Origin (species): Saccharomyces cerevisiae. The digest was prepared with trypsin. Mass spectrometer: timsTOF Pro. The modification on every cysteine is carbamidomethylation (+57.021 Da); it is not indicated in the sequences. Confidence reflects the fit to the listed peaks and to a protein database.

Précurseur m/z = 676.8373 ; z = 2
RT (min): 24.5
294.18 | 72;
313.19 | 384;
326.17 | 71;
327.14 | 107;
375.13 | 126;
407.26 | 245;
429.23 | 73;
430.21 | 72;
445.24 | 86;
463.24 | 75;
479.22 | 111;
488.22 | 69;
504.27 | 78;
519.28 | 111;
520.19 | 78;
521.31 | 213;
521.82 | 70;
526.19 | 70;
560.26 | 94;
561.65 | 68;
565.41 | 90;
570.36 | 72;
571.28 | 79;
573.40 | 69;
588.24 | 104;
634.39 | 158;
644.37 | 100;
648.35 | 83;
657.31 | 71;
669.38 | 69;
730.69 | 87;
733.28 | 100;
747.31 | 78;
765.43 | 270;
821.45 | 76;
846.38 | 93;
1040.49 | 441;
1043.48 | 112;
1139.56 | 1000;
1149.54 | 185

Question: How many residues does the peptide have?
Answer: Number of residues: 11.

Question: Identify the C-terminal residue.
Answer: Lysine, written K.

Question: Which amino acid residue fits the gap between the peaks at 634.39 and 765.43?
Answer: Gap: 131.04 | Match: methionine (M) | Residue mass: 131.04

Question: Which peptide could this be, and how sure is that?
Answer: NVVDCMINIFK
Certainty: confident

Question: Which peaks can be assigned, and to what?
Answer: 294.18: y2 +FK | 407.26: y3 +I | 521.31: y4 +N | 634.39: y5 +I | 765.43: y6 +M | 463.24: y7^2+ +C | 1040.49: y8 +D | 1139.56: y9 +V | 313.19: b3 +NVV | 588.24: b5 +DC | 504.27: y4-NH3 | 375.13: int(VDC) | 520.19: int(DCMI)

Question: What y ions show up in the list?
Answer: y2, y3, y4, y5, y6, y7, y8 and y9.